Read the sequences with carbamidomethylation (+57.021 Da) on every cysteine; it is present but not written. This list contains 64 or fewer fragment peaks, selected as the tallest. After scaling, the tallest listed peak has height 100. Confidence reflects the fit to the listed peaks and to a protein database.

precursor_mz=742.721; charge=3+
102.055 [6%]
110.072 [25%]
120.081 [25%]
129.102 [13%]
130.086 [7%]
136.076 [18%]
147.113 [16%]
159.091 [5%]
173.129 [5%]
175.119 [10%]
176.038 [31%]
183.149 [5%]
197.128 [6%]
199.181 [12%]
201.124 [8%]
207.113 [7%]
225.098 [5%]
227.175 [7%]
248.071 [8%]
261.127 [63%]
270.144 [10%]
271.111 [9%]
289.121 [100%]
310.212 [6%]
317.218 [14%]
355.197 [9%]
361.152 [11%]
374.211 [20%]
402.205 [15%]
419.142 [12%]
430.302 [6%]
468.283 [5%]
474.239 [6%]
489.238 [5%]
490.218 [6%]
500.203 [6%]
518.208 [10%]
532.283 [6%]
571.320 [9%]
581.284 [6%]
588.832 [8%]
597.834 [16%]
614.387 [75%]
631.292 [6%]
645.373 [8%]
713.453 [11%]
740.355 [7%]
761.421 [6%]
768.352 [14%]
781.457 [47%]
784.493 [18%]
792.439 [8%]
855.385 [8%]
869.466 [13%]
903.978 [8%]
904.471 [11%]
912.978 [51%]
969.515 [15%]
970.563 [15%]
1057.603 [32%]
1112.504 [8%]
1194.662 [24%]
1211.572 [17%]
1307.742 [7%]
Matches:
1) LLEYTDSNNIASLFLTAANR, 0.90
PTMs: none
Intensity explained: 11%
Backbone bonds with an ion: 6 of 19
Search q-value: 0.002
Residues whose order the peaks leave open: E3-N9, I10-L13, T16-N19
Peak identities: y1 (175.119), y5 (532.283), y6 (645.373), y7 (792.439), y11++ (588.832), b2 (227.175), a2 (199.181), immonium E (102.055), immonium F (120.081), immonium Y (136.076)

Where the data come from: Species of origin: Mus musculus. Sample conditions: genotype: wild type; material: forebrain; extract: integral membrane fraction (carbonate-extracted); time: adult. The protease used was trypsin.